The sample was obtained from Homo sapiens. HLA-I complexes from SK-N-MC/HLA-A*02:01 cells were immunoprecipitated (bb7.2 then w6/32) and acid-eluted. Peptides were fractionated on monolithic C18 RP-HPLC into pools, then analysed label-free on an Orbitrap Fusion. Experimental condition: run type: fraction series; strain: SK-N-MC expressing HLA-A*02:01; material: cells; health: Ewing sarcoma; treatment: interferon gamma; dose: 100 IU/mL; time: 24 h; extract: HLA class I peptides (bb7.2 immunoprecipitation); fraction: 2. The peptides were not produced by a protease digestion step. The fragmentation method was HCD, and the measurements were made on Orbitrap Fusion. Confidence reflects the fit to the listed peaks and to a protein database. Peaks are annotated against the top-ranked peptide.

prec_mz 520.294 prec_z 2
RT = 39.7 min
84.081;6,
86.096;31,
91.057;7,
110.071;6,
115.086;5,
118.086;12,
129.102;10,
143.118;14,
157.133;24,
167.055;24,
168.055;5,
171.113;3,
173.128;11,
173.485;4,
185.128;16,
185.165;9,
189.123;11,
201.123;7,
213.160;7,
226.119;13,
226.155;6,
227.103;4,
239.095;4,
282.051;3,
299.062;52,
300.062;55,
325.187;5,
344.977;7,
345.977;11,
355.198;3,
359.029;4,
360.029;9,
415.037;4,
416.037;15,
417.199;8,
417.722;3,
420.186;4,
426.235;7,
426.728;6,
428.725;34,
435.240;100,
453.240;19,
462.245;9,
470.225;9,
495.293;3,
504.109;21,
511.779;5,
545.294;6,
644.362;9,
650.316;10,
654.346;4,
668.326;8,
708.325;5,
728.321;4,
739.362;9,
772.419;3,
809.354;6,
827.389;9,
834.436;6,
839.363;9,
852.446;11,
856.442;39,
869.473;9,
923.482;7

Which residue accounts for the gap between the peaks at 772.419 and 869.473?
Between the peaks lies a gap of 97.054, matching proline (P), for which the residue mass is 97.053.

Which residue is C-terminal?
The residue is alanine (A).

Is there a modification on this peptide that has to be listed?
No, none.

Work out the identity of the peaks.
imm(K-NH3)	84.081
imm(L/I)	86.096
a2	143.118
b2	171.113
PQV internal	325.187
KPE internal	355.198
y4	417.199
y8-H2O++	426.235
y8-NH3++	426.728
y8++	435.240
b5	495.293
precursor-NH3++	511.779
y5	545.294
y6	644.362
y7	772.419
y8-NH3	852.446
y8	869.473

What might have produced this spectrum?
GLPQVKPETA
How sure: 99%

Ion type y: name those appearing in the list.
y4, y5, y6, y7 and y8.

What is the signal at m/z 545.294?
The signal at m/z 545.294 is annotated y5: the last 5 residues (KPETA), charge 1+.